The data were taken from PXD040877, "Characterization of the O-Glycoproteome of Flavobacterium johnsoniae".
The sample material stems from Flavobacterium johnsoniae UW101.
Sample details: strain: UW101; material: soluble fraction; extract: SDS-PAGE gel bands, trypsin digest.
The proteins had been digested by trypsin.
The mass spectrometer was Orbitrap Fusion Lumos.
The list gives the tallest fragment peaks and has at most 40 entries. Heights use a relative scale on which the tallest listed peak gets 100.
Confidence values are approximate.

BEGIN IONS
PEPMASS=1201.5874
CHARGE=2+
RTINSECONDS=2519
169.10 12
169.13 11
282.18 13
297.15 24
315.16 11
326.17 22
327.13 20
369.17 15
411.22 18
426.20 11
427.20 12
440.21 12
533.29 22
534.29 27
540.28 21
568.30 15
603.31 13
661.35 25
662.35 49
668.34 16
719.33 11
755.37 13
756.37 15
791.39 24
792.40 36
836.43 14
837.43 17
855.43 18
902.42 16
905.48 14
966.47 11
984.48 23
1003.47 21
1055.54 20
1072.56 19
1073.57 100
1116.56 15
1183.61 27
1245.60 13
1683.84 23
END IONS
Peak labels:
b4-H2O 327.13
b5-H2O 440.21
y5 603.31
b7 719.33
y8 902.42
y9 1003.47
y10 1116.56
y11 1245.60
y15 1683.84
Putative peptide: ADASLNFPVEIEITNNANNDLK - 0.90
Modifications: none; Formula: C103H164N28O38; Monoisotopic mass: 2401.1761 Da; Precursor mass error: -6.6 ppm; Share of listed intensity explained: 18%; Bond coverage: 6 of 21; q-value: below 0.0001; Protein's organism: Flavobacterium johnsoniae; Observed mass: 2401.160 Da; Order not fixed by the main ion series: A1-F7, P8-I11, N15-A17, N18-K22